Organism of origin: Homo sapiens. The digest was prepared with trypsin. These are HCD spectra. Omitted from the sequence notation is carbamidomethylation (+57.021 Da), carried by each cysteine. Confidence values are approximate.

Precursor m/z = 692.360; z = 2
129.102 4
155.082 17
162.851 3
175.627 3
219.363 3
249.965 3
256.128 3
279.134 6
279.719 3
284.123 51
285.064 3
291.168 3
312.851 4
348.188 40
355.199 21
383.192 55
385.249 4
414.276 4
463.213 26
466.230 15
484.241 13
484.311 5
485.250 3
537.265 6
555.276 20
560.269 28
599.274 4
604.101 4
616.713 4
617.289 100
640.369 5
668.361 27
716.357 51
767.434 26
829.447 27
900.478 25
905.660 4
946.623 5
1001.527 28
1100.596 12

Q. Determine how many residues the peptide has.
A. 15 residues in total.

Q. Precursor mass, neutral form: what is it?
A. 1382.705 Da, the result of (m/z minus 1.00728) times 2.

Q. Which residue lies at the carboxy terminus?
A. Lysine, symbol K.

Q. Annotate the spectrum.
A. 291.168 y_3 | 348.188 y_4 | 463.213 y_5 | 560.269 y_6 | 617.289 y_7 | 716.357 y_8 | 829.447 y_9 | 900.478 y_10 | 1001.527 y_11 | 1100.596 y_12 | 155.082 b_2 | 284.123 b_3 | 383.192 b_4 | 484.241 b_5 | 555.276 b_6 | 668.361 b_7 | 767.434 b_8 | 129.102 y_1-H2O | 599.274 y_7-H2O | 466.230 b_5-H2O | 537.265 b_6-H2O | 256.128 a_3 | 355.199 a_4 | 640.369 a_7

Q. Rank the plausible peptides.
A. PGEVTALVGPN[Deamidated]GSGK 99%

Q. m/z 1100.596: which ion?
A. What appears at m/z 1100.596 is y_12, namely the last 12 residues (VTALVGPNGSGK), charge 1+.